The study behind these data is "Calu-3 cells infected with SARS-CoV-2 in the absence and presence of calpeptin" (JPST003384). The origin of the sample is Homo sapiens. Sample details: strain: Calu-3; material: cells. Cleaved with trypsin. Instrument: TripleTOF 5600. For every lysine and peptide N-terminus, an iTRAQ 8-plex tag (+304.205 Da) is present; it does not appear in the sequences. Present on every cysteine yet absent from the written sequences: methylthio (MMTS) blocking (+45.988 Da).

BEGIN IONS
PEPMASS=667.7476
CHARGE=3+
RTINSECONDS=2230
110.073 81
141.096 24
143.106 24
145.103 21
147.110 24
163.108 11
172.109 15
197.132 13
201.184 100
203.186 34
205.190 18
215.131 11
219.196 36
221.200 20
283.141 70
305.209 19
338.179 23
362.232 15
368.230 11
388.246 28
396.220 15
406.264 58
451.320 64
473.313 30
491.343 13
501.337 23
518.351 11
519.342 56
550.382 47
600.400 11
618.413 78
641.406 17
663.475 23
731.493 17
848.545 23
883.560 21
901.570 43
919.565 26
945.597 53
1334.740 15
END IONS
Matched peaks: 451.320 y1, 550.382 y2, 663.475 y3, 848.545 y5, 945.597 y6, 473.313 y6++, 406.264 b1, 519.342 b2, 618.413 b3, 731.493 b4, 919.565 b6, 501.337 b2-H2O, 600.400 b3-H2O, 901.570 b6-H2O, 491.343 a2, 283.141 internal PGQ, 396.220 internal PGQI, 110.073 immonium H, 305.209 whole tag
Best match: TIVITSHPGQIVK
Reliability: 0.99
Next best: none found
Molecular formula: C77[13C]14H157N23[15N]2O24 | Calculated mass: 2000.2244 Da | Precursor mass error: -1.7 ppm | Protein match: DnaJ homolog subfamily A member 1 (DNAJA1, P31689) | Location: 284-296 | Organism: Homo sapiens | Neutral mass: 2000.221 Da | Order not shown by the fragments: T5-S6, G9-Q10